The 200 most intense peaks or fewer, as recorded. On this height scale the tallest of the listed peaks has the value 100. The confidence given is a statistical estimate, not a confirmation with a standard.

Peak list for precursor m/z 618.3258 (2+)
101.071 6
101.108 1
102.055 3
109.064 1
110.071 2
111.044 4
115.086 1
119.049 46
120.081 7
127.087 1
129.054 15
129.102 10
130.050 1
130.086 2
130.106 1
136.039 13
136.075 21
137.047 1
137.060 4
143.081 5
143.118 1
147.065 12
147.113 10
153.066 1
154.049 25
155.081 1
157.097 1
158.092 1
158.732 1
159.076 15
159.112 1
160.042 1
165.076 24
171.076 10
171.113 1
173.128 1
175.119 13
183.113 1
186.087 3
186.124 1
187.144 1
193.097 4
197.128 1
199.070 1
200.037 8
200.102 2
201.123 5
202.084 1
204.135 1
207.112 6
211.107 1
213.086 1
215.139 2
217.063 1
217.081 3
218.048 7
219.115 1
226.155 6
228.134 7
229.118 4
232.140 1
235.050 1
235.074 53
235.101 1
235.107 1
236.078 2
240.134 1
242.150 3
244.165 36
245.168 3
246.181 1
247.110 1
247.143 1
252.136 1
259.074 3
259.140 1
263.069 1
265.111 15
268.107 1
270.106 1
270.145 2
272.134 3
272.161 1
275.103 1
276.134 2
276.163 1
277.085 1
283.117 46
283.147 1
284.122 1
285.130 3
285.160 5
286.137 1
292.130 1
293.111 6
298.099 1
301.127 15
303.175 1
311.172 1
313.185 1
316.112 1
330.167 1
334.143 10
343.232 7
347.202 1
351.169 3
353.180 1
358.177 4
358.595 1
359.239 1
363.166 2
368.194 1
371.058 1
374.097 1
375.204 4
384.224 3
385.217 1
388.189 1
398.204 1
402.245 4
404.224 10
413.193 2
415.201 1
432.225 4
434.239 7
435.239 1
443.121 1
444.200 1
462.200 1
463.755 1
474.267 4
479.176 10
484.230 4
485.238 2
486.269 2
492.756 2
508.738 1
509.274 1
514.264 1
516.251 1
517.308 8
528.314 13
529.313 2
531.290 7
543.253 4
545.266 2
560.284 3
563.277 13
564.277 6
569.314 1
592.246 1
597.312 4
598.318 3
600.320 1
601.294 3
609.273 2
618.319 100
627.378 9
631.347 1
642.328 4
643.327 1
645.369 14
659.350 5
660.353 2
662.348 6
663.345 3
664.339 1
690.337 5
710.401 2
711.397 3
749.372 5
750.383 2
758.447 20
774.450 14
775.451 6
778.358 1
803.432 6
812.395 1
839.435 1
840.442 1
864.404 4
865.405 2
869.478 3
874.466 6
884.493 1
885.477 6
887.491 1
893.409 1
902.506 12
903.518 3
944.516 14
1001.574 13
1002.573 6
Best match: SM(ox)VQFVGQVPK (99%)
Mods: oxidation on M2
Elemental formula: C55H90N14O16S
Precursor mass error: -0.8 ppm
Share of listed intensity explained: 26%
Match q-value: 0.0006
Neutral mass: 1234.637 Da
Stretches of unproven order: S1-M2, G7-Q8
Fragment matches: 235.074 is b(2); 244.165 is y(2); 774.450 is y(7); 1001.574 is y(9); 528.314 is y(5); 902.506 is y(8); 334.143 is b(3); 171.076 is b(2)-CH4SO; 147.113 is y(1); 129.102 is y(1)-H2O; 627.378 is y(6); 120.081 is imm(F); 343.232 is y(3); 885.477 is y(8)-NH3; 226.155 is y(2)-H2O; 1002.573 is y(9) isotope; 101.071 is imm(Q); 775.451 is y(7) isotope; 432.225 is int QFVG; 474.267 is int VQFV; 375.204 is int VQF; 245.168 is y(2) isotope; 384.224 is int VGQV; 609.273 is b(5); 130.086 is y(1)-NH3; 270.145 is b(3)-CH4SO; 236.078 is b(2) isotope; 529.313 is y(5) isotope; 462.200 is b(4); 592.246 is b(5)-NH3; 217.063 is b(2)-H2O; 398.204 is b(4)-CH4SO; 893.409 is b(8); 130.106 is y(1)-H2O isotope; 101.108 is imm(K)

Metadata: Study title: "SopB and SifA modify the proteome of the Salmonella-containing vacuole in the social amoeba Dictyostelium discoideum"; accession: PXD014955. The study's record names Dictyostelium discoideum and Salmonella enterica subsp. enterica serovar Typhimurium str. 14028S. Experimental condition: fraction: gel slice 4. The digesting enzyme was trypsin. Instrument: Q Exactive; fragmentation: HCD.